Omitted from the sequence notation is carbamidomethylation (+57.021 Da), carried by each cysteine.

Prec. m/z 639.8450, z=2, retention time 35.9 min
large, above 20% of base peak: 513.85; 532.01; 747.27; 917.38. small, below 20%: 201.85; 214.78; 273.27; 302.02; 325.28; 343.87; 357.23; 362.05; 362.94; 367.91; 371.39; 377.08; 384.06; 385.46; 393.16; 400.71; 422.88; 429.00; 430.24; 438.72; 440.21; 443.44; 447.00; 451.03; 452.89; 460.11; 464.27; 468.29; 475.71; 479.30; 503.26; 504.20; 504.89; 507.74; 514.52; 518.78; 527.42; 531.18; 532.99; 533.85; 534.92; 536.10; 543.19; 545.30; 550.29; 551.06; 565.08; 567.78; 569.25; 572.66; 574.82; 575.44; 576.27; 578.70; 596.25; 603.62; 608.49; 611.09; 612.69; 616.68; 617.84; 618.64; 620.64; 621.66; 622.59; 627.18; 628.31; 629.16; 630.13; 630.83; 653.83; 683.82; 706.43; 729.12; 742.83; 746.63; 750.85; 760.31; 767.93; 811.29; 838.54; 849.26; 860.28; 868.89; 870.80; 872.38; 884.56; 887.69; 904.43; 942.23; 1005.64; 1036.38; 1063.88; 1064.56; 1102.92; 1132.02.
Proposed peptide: TIFGIPGM(ox)EGLK
P(correct): 90%
Modified residues: oxidation on M8; Elemental formula: C58H95N13O17S; Explained intensity: 45%; Backbone bonds with an ion: 4 of 11; Protein match: HAD superfamily hydrolase (TIGR01549 family) (C8U37_12530, A0A2T5IAZ8); Position in protein: 43-54; Protein's organism: Trichococcus patagoniensis; Precursor neutral mass: 1277.675 Da; Order not shown by the fragments: T1-I2, P6-K12
Assigned peaks:
504.20: a5
532.01: b5
532.99: b5+i
630.83: prec-H2O²⁺
747.27: y7
860.28: y8
917.38: y9
1064.56: y10

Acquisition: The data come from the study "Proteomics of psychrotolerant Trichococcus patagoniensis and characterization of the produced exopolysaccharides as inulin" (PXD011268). The biological source of the sample is Trichococcus patagoniensis. Sample details: strain: DSM 18806T; material: cells; treatment: growth at 0 °C; extract: French press lysate, in-gel tryptic digest; fraction: gel slice d. Digest: trypsin. Acquisition details: instrument LTQ Orbitrap, fragmentation CID. Expect fragment mass errors of up to 0.5 m/z.